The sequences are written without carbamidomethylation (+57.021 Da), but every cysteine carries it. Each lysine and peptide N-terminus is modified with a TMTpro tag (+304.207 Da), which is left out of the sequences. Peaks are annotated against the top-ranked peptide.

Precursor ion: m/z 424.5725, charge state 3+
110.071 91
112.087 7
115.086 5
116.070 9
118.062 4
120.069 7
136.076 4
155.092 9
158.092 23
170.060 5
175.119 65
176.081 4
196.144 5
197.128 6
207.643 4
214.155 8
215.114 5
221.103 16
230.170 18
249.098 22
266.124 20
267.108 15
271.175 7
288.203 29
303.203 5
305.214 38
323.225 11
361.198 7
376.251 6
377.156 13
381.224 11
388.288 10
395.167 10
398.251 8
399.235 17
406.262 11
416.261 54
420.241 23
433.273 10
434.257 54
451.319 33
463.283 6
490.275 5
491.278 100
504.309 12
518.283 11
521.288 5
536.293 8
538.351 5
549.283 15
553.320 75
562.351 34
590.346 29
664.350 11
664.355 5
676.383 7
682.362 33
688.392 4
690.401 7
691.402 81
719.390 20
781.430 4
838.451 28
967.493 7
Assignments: 491.278 b2, 110.071 Imm-H, 553.320 y4, 175.119 y1, 434.257 b1, 416.261 y3, 305.214 whole tag, 562.351 a3, 682.362 y5, 590.346 b3, 288.203 y2, 838.451 y7, 158.092 y1-17, 249.098 internal EH-18, 266.124 internal HQ, 719.390 b4, 399.235 y3-17, 267.108 internal EH, 377.156 internal EHQ-18, 664.350 y5-18, 406.262 a1, 395.167 internal EHQ, 536.293 y4-17, 398.251 y3-18, 112.087 Imm-R-17, 271.175 y2-17, 463.283 a2, 781.430 y6
Plausible peptides: {"EGVEHQLR": "secure"}
Modified residues: only the fixed ones | Theoretical neutral mass: 1270.6954 Da | Precursor mass error: +0.2 ppm | Share of listed intensity explained: 68% | Cleavages seen: 7 of 7 | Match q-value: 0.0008 | Observed mass: 1270.696 Da | Order not fixed by the main ion series: none

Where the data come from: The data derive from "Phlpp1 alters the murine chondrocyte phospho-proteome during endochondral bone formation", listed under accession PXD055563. Species sampled: Mus musculus. The sample: material: chondrocytes; extract: total protein (unenriched); fraction: 01. Protein digestion was performed with trypsin. Measured on Orbitrap Fusion Lumos.